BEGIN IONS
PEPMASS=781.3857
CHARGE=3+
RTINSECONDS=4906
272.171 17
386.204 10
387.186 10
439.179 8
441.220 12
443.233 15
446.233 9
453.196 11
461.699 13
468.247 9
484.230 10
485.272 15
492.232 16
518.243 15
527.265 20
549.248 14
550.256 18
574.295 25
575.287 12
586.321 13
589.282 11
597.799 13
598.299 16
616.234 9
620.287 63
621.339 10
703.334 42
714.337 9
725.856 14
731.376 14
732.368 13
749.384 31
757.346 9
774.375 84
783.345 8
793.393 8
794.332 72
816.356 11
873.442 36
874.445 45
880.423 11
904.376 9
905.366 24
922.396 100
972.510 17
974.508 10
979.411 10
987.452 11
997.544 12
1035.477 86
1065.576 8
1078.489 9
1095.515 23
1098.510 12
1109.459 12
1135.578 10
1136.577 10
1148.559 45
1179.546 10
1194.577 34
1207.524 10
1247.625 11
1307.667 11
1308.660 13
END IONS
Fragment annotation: b_4 386.204 | y_3-H2O 387.186 | y_8++ 461.699 | b_5-NH3 468.247 | b_5 485.272 | y_4 492.232 | y_9++ 518.243 | y_5 549.248 | b_6 586.321 | y_6 620.287 | b_7-H2O 731.376 | b_7 749.384 | y_7 794.332 | b_8 880.423 | y_8-H2O 904.376 | y_8-NH3 905.366 | y_8 922.396 | y_9 1035.477 | b_10-NH3 1078.489 | b_10 1095.515 | y_10 1148.559 | b_11 1194.577 | y_11 1247.625 | b_12 1307.667 | b_12 13C 1308.660
Call: TLGNVTYMSQVLIQC(pam)AGSEEK, very strong, 99%
PTMs: propionamide on C15
Calculated mass: 2341.1294 Da
Backbone bonds with an ion: 13 of 20
Source protein: Rho guanine nucleotide exchange factor 7 (ARHGEF7, Q14155)
Likely co-fragmented peptide: SLDWNAEYEVYVVAENQQGK, 3+, precursor 781.38. Ions: y_5 574.295 | y_6 703.334 | y_7 774.375 | b_7 816.356 | y_8 873.442 | y_9 972.510 | b_8 979.411 | y_10 1135.578 | b_10 1207.524

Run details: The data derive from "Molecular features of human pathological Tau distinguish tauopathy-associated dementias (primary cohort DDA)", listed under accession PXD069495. The biological source of the sample is Homo sapiens. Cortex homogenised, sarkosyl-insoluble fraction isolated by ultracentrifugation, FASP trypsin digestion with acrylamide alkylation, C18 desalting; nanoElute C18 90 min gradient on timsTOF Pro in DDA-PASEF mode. Sample details: material: cerebral cortex; clinical group: chronic traumatic encephalopathy; extract: sarkosyl-insoluble fraction. The enzyme used for digestion was trypsin. The measurements were made on timsTOF Pro.